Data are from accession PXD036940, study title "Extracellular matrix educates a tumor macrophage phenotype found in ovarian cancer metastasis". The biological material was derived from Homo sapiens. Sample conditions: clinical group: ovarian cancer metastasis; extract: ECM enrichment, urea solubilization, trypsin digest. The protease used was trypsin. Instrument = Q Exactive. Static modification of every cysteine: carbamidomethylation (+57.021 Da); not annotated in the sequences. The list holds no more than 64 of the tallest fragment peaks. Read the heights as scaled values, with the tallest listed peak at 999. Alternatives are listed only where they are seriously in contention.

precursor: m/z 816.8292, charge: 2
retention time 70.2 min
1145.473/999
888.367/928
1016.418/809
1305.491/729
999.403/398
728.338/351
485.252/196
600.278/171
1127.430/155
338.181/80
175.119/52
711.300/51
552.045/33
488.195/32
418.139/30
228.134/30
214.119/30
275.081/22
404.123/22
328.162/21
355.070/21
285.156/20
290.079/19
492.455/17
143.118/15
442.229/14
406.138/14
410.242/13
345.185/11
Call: [+43.0058]-GLNCEQCQDFYR
Assignment confidence: very likely
Runners-up: none
Modified residues: carbamylation on the N-terminus
Formula: C66H97N21O24S2
Precursor mass error: -1.1 ppm
Matched intensity: 94%
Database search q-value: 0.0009
Protein: Laminin subunit beta-2 (LAMB2, P55268)
Peak annotations:
  175.12 y1
  338.18 y2
  485.25 y3
  600.28 y4
  728.34 y5
  888.37 y6
  1016.42 y7
  1145.47 y8
  1305.49 y9
  214.12 b2
  328.16 b3
  488.20 b4
  711.30 y5-NH3
  999.40 y7-NH3
  228.13 LN internal
  275.08 NC internal
  290.08 CE internal
  404.12 NCE internal
  418.14 CEQ internal